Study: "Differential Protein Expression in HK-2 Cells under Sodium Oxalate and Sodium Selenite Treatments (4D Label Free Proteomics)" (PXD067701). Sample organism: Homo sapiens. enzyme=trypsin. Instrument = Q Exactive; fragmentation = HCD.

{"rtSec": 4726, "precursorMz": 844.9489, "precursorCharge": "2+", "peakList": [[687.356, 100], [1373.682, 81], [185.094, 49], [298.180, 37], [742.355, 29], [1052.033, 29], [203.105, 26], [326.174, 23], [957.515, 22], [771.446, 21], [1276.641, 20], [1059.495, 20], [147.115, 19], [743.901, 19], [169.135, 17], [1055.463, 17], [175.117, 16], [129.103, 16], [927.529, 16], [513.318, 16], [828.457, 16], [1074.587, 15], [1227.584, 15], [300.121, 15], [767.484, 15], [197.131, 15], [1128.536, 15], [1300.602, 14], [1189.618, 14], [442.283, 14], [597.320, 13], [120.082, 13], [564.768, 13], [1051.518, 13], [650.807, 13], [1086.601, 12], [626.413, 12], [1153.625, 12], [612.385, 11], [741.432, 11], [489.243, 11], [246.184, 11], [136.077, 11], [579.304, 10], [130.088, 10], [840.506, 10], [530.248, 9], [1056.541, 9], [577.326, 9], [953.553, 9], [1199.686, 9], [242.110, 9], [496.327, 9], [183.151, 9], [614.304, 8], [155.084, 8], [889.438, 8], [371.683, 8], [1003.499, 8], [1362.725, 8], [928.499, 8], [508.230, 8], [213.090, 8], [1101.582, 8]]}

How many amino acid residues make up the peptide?
The peptide has 15 residues.

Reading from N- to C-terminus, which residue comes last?
The residue is lysine (K).

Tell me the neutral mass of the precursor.
It comes to 1687.883 Da, via (m/z − 1.00728) × 2.

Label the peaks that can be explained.
y(1)	147.115
y(2)	246.184
y(4)	496.327
y(7)	767.484
y(8)	927.529
y(9)	1074.587
y(10)	1189.618
y(11)	1276.641
y(12)	1373.682
y(12)(2+)	687.356
y(13)(2+)	743.901
b(2)	203.105
y(1)-H2O	129.103
y(1)-NH3	130.088
b(2)-H2O	185.094
b(3)-H2O	298.180
internal-PSD	300.121
immonium F	120.082

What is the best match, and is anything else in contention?
TTLPSDFC(cam)GLTHLVK (confident)

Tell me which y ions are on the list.
y1, y2, y4, y7, y8, y9, y10, y11, y12 and y13.

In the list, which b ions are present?
b2.

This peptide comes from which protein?
Leucine-rich repeat-containing protein 59 (LRRC59, Q96AG4), residues 52 to 66.